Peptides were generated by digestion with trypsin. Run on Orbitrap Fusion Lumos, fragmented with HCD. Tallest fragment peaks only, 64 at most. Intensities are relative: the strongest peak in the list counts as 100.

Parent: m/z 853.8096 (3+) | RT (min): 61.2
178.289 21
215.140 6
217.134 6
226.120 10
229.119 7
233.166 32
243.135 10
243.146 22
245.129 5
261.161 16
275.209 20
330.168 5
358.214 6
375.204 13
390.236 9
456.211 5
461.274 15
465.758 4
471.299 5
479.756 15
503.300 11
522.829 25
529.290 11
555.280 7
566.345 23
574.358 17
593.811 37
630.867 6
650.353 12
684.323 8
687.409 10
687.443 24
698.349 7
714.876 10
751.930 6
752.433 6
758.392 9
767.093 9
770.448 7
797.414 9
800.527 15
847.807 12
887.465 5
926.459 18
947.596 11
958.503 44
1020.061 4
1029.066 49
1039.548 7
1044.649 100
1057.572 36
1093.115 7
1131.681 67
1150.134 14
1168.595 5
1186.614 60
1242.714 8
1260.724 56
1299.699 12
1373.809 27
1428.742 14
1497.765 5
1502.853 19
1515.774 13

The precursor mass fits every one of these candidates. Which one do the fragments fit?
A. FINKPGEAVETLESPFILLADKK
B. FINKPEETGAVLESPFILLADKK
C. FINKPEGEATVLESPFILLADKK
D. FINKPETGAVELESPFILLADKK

Answer: D
b and y ions matched: 29 for A, 29 for B, 29 for C and 36 for D.

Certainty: 0.99
Explained peaks:
y2+	275.209
y3+	390.236
y4+	461.274
y5+	574.358
y6+	687.443
y7+	800.527
y8+	947.596
y9+	1044.649
y9++	522.829
y10+	1131.681
y10++	566.345
y11+	1260.724
y11++	630.867
y12+	1373.809
y12++	687.409
y13+	1502.853
y13++	751.930
y19++	1029.066
y20++	1093.115
y21++	1150.134
y21+++	767.093
b2+	261.161
b3+	375.204
b4+	503.300
b8+	887.465
b9+	958.503
b9++	479.756
b10+	1057.572
b10++	529.290
b11+	1186.614
b11++	593.811
b12+	1299.699
b12++	650.353
b13+	1428.742
b13++	714.876
b14+	1515.774
b14++	758.392
y11-H2O+	1242.714
y19-H2O++	1020.061
b11-H2O+	1168.595
b14-H2O+	1497.765
a2+	233.166
parent-H2O+++	847.807
int EL-CO	215.140
int PF-CO	217.134
int VE	229.119
int EL	243.135
int NK	243.146
int PF	245.129
int LES	330.168
int PFI	358.214
int PETGA	456.211
int PFIL	471.299
int PETGAV	555.280
y13++ 13C	752.433